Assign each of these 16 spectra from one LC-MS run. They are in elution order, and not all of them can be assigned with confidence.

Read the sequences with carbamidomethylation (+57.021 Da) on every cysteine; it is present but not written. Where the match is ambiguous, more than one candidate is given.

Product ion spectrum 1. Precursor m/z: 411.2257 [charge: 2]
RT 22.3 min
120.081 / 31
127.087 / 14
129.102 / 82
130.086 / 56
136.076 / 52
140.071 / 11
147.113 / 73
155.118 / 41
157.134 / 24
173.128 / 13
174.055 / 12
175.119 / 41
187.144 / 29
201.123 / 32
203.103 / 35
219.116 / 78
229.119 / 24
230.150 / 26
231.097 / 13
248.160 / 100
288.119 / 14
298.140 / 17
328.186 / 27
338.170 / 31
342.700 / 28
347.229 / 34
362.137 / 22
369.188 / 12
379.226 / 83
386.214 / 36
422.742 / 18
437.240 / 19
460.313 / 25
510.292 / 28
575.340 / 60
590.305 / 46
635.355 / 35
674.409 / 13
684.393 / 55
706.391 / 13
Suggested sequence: M(+15.99)VDLVTK, confident, 98%
Precursor error: +0.5 ppm; Backbone bonds with an ion: 6 of 6; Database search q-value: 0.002
Interpreted peaks: 147.113 -> y1 +K | 248.160 -> y2 +T | 347.229 -> y3 +V | 460.313 -> y4 +L | 575.340 -> y5 +D | 674.409 -> y6 +V | 362.137 -> b3 +M(+15.99)VD | 129.102 -> y1-H2O | 130.086 -> y1-NH3 | 230.150 -> y2-H2O | 298.140 -> b3-CH4SO | 510.292 -> b5-CH4SO | 219.116 -> a2 | 379.226 -> parent-CH4SO²⁺ | 328.186 -> internal VDL

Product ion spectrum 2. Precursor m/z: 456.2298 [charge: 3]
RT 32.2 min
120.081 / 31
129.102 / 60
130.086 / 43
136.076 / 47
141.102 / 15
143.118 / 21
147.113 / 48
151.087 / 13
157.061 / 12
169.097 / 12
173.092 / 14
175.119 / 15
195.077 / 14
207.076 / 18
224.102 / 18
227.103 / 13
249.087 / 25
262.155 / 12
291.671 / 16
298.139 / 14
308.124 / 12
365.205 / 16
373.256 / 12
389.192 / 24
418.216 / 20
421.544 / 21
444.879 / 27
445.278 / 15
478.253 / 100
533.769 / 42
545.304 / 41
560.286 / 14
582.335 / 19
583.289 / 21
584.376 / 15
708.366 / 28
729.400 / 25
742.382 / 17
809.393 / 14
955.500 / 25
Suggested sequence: NPAEPEFHQAVK, fairly confident, 90%
Precursor error: -0.1 ppm; Backbone bonds with an ion: 6 of 11; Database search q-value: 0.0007
Interpreted peaks: 147.113 -> y1 +K | 445.278 -> y4 +QAV | 582.335 -> y5 +H | 291.671 -> y5²⁺ | 729.400 -> y6 +F | 365.205 -> y6²⁺ | 955.500 -> y8 +PE | 478.253 -> y8²⁺ | 418.216 -> y11³⁺ +PAE | 129.102 -> y1-H2O | 130.086 -> y1-NH3 | 533.769 -> y9-H2O²⁺ | 195.077 -> b2-NH3 | 141.102 -> internal PA-CO | 169.097 -> internal PA | 227.103 -> internal EP | 298.139 -> internal PAE | 120.081 -> immonium F

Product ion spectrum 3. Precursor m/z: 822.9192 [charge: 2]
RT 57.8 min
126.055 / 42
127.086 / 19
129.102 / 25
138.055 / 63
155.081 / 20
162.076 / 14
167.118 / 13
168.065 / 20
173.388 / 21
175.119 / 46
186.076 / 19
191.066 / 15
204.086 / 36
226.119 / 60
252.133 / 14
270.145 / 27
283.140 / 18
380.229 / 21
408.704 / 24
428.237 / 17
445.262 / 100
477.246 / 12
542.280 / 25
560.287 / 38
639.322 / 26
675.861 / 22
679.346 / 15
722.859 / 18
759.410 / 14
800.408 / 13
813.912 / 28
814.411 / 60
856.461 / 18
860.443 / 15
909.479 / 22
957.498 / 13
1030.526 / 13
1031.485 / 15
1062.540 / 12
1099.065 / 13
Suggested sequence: LSSINVENVES(+27.99)NRR, tentative, 40%
Interpreted peaks: 175.119 -> y1 +R | 445.262 -> y3 +NR | 560.287 -> y4 +S(+27.99) | 1031.485 -> y8 | 679.346 -> y11²⁺ +INV | 722.859 -> y12²⁺ +S | 428.237 -> y3-NH3 | 542.280 -> y4-H2O | 270.145 -> b3-H2O | 813.912 -> parent-H2O²⁺ | 814.411 -> parent-NH3²⁺

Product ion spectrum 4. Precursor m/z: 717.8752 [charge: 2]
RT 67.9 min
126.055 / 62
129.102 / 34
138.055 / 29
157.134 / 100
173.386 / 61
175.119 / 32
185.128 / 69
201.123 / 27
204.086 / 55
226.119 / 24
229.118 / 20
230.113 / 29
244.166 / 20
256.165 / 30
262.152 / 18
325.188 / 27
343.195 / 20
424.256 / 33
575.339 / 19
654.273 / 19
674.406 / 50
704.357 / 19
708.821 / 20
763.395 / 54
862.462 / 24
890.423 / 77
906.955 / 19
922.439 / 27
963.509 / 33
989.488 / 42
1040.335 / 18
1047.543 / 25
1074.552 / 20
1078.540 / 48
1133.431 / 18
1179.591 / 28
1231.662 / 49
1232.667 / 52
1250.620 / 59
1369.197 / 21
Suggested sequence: AIATDTVAN(+203.08)LSR, fairly confident, 85%
Precursor error: -0.2 ppm; Backbone bonds with an ion: 8 of 11; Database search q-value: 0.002
Interpreted peaks: 175.119 -> y1 +R | 262.152 -> y2 +S | 763.395 -> y5 +AN(+203.08)L | 862.462 -> y6 +V | 963.509 -> y7 +T | 1078.540 -> y8 +D | 1179.591 -> y9 +T | 1250.620 -> y10 +A | 185.128 -> b2 +AI | 256.165 -> b3 +A | 157.134 -> a2

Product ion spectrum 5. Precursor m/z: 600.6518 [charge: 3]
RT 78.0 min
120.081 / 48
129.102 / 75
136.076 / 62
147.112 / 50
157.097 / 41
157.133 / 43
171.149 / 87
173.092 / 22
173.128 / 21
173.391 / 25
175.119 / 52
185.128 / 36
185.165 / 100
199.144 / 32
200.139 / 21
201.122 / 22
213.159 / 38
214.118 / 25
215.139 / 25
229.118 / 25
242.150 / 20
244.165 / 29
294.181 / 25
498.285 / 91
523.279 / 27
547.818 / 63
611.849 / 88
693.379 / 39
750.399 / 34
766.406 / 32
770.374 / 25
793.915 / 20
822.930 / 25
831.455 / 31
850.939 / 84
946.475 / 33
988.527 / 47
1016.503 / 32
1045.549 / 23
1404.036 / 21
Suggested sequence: VGGSNYQVPVE(+14.02)VRPER, doubtful, 35%; alternatively VGGSNYQVPVEVRPE(+14.02)R, doubtful, 35%; alternatively VGGSNYQVPVEVR(+14.02)PER, doubtful, 10%
These differ only in where the modification sits.
Interpreted peaks for the leading candidate: 175.119 -> y1 +R | 498.285 -> y8²⁺ | 547.818 -> y9²⁺ +V | 611.849 -> y10²⁺ +Q | 693.379 -> y11²⁺ +Y | 750.399 -> y12²⁺ +N | 793.915 -> y13²⁺ +S | 850.939 -> y15²⁺ +GG | 157.097 -> b2 +VG | 214.118 -> b3 +G | 129.102 -> a2 | 136.076 -> immonium Y

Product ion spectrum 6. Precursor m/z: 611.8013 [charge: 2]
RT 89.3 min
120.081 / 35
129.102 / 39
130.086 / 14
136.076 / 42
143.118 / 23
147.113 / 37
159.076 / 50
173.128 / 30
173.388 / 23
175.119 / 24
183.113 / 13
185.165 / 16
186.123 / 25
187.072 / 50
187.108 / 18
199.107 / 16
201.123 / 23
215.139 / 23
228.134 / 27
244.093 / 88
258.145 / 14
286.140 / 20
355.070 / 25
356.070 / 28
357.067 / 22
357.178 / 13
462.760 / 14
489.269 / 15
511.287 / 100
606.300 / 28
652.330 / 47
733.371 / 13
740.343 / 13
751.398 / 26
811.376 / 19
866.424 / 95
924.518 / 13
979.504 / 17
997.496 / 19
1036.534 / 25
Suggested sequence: DAGLDVYN(+0.98)QVK, leaning, 70%; alternatively DAGLDVYNQ(+0.98)VK, doubtful, 25%
These differ only in where the modification sits.
Interpreted peaks for the leading candidate: 147.113 -> y1 +K | 489.269 -> y4 +N(+0.98)QV | 652.330 -> y5 +Y | 751.398 -> y6 +V | 866.424 -> y7 +D | 979.504 -> y8 +L | 1036.534 -> y9 +G | 187.072 -> b2 +DA | 244.093 -> b3 +G | 357.178 -> b4 +L | 129.102 -> y1-H2O | 130.086 -> y1-NH3 | 159.076 -> a2 | 228.134 -> internal QV | 286.140 -> internal GLD | 136.076 -> immonium Y

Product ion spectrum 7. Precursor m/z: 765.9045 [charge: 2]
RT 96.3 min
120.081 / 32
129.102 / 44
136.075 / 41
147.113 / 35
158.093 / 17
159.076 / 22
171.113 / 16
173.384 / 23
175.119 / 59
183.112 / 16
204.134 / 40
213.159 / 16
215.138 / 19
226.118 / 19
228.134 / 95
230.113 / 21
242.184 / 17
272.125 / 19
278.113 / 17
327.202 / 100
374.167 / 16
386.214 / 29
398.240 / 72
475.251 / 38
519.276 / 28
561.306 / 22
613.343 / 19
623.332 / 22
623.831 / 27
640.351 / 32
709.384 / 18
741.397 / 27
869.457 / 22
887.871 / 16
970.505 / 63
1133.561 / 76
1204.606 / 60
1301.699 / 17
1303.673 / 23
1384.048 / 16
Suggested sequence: (+43.01)-AIVAYTQTGATVHR, fairly confident, 85%
Precursor error: -0.4 ppm; Backbone bonds with an ion: 8 of 13; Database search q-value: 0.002
Interpreted peaks: 175.119 -> y1 +R | 640.351 -> y6 | 741.397 -> y7 +T | 869.457 -> y8 +Q | 970.505 -> y9 +T | 1133.561 -> y10 +Y | 1204.606 -> y11 +A | 1303.673 -> y12 +V | 228.134 -> b2 +(+43.01)-AI | 327.202 -> b3 +V | 398.240 -> b4 +A | 561.306 -> b5 +Y | 158.093 -> y1-NH3 | 159.076 -> internal TG | 171.113 -> internal VA | 213.159 -> internal IV | 230.113 -> internal TQ | 136.075 -> immonium Y

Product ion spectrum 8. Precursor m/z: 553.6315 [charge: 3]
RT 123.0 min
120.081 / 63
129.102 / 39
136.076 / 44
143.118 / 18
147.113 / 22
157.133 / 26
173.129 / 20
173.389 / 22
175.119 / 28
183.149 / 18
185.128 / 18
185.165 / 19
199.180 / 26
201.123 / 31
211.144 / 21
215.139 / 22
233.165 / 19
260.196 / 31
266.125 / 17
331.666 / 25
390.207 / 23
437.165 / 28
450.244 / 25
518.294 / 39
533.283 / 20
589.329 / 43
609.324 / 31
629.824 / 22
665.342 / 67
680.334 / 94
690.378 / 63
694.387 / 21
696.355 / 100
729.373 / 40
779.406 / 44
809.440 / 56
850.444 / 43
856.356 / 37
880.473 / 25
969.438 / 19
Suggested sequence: HQALTEVAISSFDIK, confident, 99%
Precursor error: +3.1 ppm; Backbone bonds with an ion: 9 of 14; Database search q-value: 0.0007
Interpreted peaks: 147.113 -> y1 +K | 260.196 -> y2 +I | 609.324 -> y5 +SFD | 696.355 -> y6 +S | 809.440 -> y7 +I | 880.473 -> y8 +A | 266.125 -> b2 +HQ | 450.244 -> b4 +AL | 680.334 -> b6 +TE | 779.406 -> b7 +V | 390.207 -> b7²⁺ | 850.444 -> b8 +A | 129.102 -> y1-H2O | 533.283 -> b5-H2O | 331.666 -> b6-H2O²⁺ | 157.133 -> internal AL-CO | 173.129 -> internal IS-CO | 185.128 -> internal AL | 201.123 -> internal IS | 215.139 -> internal LT | 437.165 -> internal SSFD | 120.081 -> immonium F

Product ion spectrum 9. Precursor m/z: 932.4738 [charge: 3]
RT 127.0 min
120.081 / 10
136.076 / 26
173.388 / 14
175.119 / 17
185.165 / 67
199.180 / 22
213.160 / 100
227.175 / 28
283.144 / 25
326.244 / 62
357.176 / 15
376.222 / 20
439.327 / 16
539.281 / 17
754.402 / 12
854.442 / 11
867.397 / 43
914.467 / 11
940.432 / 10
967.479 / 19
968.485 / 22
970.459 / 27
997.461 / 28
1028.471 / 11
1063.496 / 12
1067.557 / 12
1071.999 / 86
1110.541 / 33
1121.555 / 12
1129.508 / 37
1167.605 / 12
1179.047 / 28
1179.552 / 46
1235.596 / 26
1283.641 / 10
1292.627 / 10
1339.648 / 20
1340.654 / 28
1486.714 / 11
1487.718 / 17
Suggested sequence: none found

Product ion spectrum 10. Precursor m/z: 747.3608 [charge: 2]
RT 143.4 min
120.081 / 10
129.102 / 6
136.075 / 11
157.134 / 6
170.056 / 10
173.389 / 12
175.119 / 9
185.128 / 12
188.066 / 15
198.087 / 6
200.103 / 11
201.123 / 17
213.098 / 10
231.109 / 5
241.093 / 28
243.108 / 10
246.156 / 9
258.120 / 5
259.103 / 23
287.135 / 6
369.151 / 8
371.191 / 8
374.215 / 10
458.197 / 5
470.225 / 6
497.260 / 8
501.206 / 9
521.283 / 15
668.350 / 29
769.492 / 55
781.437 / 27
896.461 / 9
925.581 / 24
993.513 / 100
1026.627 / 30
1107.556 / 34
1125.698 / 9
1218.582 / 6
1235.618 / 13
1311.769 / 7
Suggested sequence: (+43.01)-GSAQNPDIFFQAR, leaning, 80%
Interpreted peaks: 175.119 -> y1 +R | 246.156 -> y2 +A | 374.215 -> y3 +Q | 521.283 -> y4 +F | 668.350 -> y5 +F | 781.437 -> y6 +I | 896.461 -> y7 +D | 993.513 -> y8 +P | 497.260 -> y8²⁺ | 1107.556 -> y9 +N | 1235.618 -> y10 +Q | 188.066 -> b2 +(+43.01)-GS | 259.103 -> b3 +A | 501.206 -> b5 +QN | 1218.582 -> y10-NH3 | 170.056 -> b2-H2O | 241.093 -> b3-H2O | 369.151 -> b4-H2O | 231.109 -> a3 | 200.103 -> internal AQ | 243.108 -> internal QN | 287.135 -> internal SAQ | 120.081 -> immonium F

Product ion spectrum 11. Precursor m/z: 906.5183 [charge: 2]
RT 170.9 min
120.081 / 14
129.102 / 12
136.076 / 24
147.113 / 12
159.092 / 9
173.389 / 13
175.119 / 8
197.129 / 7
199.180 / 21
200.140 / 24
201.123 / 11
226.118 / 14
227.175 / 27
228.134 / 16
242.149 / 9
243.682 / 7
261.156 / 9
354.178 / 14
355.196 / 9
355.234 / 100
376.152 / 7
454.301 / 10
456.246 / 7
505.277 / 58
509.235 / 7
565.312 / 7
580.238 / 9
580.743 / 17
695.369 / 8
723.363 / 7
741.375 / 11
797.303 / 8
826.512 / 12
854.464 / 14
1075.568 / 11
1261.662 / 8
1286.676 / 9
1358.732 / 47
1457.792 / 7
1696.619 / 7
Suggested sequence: LIQVPSVATS(+27.99)VAIPFNK, tentative, 50%; alternatively LIQVPSVAT(+27.99)SVAIPFNK, doubtful, 35%
These differ only in where the modification sits.
Interpreted peaks for the leading candidate: 147.113 -> y1 +K | 261.156 -> y2 +N | 505.277 -> y4 +PF | 1075.568 -> y10 | 1261.662 -> y12 +SV | 1358.732 -> y13 +P | 1457.792 -> y14 +V | 227.175 -> b2 +LI | 355.234 -> b3 +Q | 454.301 -> b4 +V | 129.102 -> y1-H2O | 199.180 -> a2 | 197.129 -> internal VP | 200.140 -> internal QV-CO | 228.134 -> internal QV | 242.149 -> internal IQ | 355.196 -> internal PSVA | 456.246 -> internal PSVAT | 120.081 -> immonium F

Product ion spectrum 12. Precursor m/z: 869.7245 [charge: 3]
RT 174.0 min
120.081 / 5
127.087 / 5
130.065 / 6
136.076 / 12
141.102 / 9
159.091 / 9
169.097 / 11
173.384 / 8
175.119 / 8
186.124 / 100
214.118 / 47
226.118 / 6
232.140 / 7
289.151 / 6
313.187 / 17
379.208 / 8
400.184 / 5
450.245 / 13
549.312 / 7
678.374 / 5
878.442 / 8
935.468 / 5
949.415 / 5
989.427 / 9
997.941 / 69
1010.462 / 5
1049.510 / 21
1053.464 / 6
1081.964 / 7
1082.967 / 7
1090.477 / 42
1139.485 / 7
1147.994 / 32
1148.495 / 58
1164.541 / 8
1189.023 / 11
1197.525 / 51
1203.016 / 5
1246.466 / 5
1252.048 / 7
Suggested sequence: NVVDGQPFTNWYDNGSNQVAFGR + a sodium ion in place of a proton (+21.982 Da) (site open), fairly confident, 90%
Interpreted peaks: 175.119 -> y1 +R | 232.140 -> y2 +G | 379.208 -> y3 +F | 450.245 -> y4 +A | 549.312 -> y5 +V | 878.442 -> y8 +SNQ | 935.468 -> y9 +G | 1049.510 -> y10 +N | 949.415 -> y16²⁺ | 997.941 -> y17²⁺ +P | 1090.477 -> y19²⁺ +GQ | 1147.994 -> y20²⁺ +D | 1197.525 -> y21²⁺ +V | 214.118 -> b2 +NV | 313.187 -> b3 +V | 989.427 -> y17-NH3²⁺ | 1053.464 -> y18-NH3²⁺ | 1081.964 -> y19-NH3²⁺ | 1139.485 -> y20-NH3²⁺ | 1189.023 -> y21-NH3²⁺ | 186.124 -> a2 | 226.118 -> internal QP | 400.184 -> internal VDGQ | 120.081 -> immonium F | 136.076 -> immonium Y | 159.091 -> immonium W | 1148.495 -> y20²⁺ 13C

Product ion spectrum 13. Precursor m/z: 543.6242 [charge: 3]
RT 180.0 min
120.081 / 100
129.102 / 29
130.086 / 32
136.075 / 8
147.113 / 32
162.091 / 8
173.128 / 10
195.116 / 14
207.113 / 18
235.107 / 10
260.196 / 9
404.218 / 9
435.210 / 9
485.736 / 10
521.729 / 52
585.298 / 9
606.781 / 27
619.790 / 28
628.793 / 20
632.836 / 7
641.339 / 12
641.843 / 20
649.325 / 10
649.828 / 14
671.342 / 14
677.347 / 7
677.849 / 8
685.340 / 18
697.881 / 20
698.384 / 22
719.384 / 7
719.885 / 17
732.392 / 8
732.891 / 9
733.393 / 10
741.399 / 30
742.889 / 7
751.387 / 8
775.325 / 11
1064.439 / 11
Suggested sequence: FSILTVNNDITLLK and a calcium ion in place of two protons (+37.947 Da), position not fixed by the fragments, tentative, 40%
Interpreted peaks: 147.113 -> y1 +K | 260.196 -> y2 +L | 641.339 -> y11²⁺ | 697.881 -> y12²⁺ +I | 741.399 -> y13²⁺ +S | 235.107 -> b2 +FS | 129.102 -> y1-H2O | 130.086 -> y1-NH3 | 732.392 -> y13-H2O²⁺ | 732.891 -> y13-NH3²⁺ | 207.113 -> a2 | 120.081 -> immonium F | 698.384 -> y12²⁺ 13C | 733.393 -> y13-NH3²⁺ 13C

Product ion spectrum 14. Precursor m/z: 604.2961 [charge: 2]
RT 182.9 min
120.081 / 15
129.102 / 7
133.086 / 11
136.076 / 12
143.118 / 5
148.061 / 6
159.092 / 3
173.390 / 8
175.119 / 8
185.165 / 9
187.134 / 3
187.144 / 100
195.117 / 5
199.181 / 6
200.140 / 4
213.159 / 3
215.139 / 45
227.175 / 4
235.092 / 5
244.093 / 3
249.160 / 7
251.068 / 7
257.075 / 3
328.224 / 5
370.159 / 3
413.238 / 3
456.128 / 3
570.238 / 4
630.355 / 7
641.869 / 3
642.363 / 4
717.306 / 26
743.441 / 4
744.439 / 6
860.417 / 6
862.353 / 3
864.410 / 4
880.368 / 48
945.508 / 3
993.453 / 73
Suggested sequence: TLLYFAEISE, carrying a sodium ion in place of a proton (+21.982 Da) at an undetermined site, fairly confident, 90%
Interpreted peaks: 148.061 -> y1 +E | 235.092 -> y2 +S | 570.238 -> y5 +AE(+21.98)I | 717.306 -> y6 +F | 880.368 -> y7 +Y | 993.453 -> y8 +L | 215.139 -> b2 +TL | 328.224 -> b3 +L | 860.417 -> b7 | 862.353 -> y7-H2O | 187.144 -> a2 | 199.181 -> internal LL-CO | 227.175 -> internal LL | 120.081 -> immonium F | 136.076 -> immonium Y

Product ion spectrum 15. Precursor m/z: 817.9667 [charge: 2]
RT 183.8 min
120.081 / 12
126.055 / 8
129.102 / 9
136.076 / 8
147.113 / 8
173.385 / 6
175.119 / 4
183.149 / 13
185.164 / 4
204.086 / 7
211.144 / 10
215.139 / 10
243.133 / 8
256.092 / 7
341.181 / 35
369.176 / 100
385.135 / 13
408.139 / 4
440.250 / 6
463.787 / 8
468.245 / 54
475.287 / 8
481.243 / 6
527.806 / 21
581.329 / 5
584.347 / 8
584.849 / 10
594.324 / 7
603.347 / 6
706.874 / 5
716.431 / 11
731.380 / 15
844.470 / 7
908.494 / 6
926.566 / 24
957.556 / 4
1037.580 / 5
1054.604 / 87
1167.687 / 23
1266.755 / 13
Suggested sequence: TD(-18.01)GIVLPILHLNGYK, leaning, 75%; alternatively T(-18.01)DGIVLPILHLNGYK, doubtful, 10%
These differ only in where the modification sits.
Interpreted peaks for the leading candidate: 147.113 -> y1 +K | 481.243 -> y4 +NGY | 594.324 -> y5 +L | 731.380 -> y6 +H | 844.470 -> y7 +L | 957.556 -> y8 +I | 1054.604 -> y9 +P | 527.806 -> y9²⁺ | 1167.687 -> y10 +L | 584.347 -> y10²⁺ | 1266.755 -> y11 +V | 256.092 -> b3 +TD(-18.01)G | 369.176 -> b4 +I | 468.245 -> b5 +V | 581.329 -> b6 +L | 129.102 -> y1-H2O | 1037.580 -> y9-NH3 | 341.181 -> a4 | 440.250 -> a5 | 183.149 -> internal LP-CO | 211.144 -> internal LP | 136.076 -> immonium Y | 584.849 -> y10²⁺ 13C

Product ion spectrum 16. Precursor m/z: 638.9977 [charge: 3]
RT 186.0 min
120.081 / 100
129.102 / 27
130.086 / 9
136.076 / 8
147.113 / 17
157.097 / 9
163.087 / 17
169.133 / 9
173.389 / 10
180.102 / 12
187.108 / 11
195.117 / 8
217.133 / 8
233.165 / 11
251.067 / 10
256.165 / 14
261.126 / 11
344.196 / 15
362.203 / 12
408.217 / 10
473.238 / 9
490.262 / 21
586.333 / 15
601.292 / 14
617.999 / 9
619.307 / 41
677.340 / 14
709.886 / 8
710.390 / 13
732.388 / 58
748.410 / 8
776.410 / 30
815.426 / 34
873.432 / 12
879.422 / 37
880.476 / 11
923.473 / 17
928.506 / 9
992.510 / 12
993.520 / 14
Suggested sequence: (+43.01)-FNKPFVFLM(+15.99)IEQNTK, leaning, 80%
Interpreted peaks: 147.113 -> y1 +K | 362.203 -> y3 +NT | 490.262 -> y4 +Q | 619.307 -> y5 +E | 732.388 -> y6 +I | 879.422 -> y7 +M(+15.99) | 992.510 -> y8 +L | 677.340 -> b5 | 776.410 -> b6 +V | 923.473 -> b7 +F | 129.102 -> y1-H2O | 130.086 -> y1-NH3 | 344.196 -> y3-H2O | 473.238 -> y4-NH3 | 601.292 -> y5-H2O | 815.426 -> y7-CH4SO | 928.506 -> y8-CH4SO | 163.087 -> a1 | 748.410 -> a6 | 261.126 -> internal LM(+15.99) | 120.081 -> immonium F | 993.520 -> y8 13C

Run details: Label-free metaproteomics of stool microbes from healthy volunteers and ulcerative colitis patients, run in parallel with 16S rRNA sequencing, to find proteins differing between the groups. A subset of samples was also enriched with a biotinylated fluorophosphonate probe to profile active serine hydrolases. Conditions of this sample: organism: human gut microbiota; material: fecal microbes (stool). Peptides were produced with trypsin as the protease. Tandem mass spectra were obtained on Orbitrap Fusion by means of HCD fragmentation.